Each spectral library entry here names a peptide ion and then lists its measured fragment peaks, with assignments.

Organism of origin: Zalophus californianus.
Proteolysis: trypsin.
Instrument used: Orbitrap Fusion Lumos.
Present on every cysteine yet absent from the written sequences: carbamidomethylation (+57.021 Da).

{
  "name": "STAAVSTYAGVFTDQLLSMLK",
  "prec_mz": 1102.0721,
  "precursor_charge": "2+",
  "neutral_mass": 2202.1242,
  "peak_mz": [101.071, 110.071, 120.081, 129.102, 133.043, 136.076, 138.055, 143.118, 147.112, 159.092, 171.077, 171.113, 175.119, 185.093, 187.108, 189.088, 197.129, 201.124, 204.085, 215.139, 216.100, 227.104, 228.098, 242.114, 242.143, 244.165, 252.136, 260.125, 283.144, 299.172, 303.115, 303.169, 313.152, 329.184, 331.162, 334.138, 341.184, 343.144, 394.210, 412.223, 430.231, 478.270, 492.208, 501.230, 538.276, 591.355, 605.293, 832.489, 947.519, 1048.570, 1178.609, 1195.647, 1196.628, 1333.680, 1351.730, 1411.669, 1422.761, 1423.781, 1585.829, 1586.851, 1614.735, 1772.864, 1773.880, 1774.885],
  "y": [143, 237, 643, 443, 210, 898, 323, 155, 168, 381, 348, 158, 309, 125, 148, 127, 145, 188, 123, 127, 142, 165, 180, 921, 134, 198, 168, 581, 188, 133, 123, 163, 267, 152, 999, 149, 189, 122, 147, 139, 262, 449, 137, 195, 134, 266, 131, 188, 165, 267, 154, 477, 348, 190, 413, 166, 297, 300, 130, 168, 150, 130, 195, 242],
  "ann": ["imm. Q", "", "imm. F", "y1-H2O", "", "imm. Y", "", "int. AV-CO", "y1", "", "b2-H2O", "int. AV", "", "", "int. VS", "b2", "", "int. LS", "", "", "", "", "", "b3-H2O", "", "", "", "b3", "", "", "", "a4", "b4-H2O", "int. AAVS", "b4", "", "", "", "", "b5-H2O", "b5", "y4", "int. FTDQ", "", "", "y5", "", "y7", "y8", "y9", "y10-NH3", "y10", "", "", "y12", "", "y13", "", "y14", "", "", "", "", ""]
}
Chance of being right: 0.99